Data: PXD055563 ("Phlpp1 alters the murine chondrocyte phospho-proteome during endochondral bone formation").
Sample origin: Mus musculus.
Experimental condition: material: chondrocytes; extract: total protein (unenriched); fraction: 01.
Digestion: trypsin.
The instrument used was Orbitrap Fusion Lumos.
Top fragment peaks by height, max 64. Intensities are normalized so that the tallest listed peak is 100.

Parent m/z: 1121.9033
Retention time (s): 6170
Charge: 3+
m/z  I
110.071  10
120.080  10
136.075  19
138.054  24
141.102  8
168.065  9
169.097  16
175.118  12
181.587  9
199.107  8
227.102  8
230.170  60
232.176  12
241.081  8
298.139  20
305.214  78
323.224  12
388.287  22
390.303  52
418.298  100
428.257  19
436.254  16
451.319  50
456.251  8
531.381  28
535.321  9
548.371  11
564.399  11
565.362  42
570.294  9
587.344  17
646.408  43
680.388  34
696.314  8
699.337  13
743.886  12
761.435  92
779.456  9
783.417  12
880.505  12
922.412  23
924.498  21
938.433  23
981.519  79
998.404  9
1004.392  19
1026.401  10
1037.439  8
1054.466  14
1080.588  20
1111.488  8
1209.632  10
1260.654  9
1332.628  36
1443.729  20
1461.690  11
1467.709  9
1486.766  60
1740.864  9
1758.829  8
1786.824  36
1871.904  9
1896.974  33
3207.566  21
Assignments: nothing assigned
Candidate sequences: none found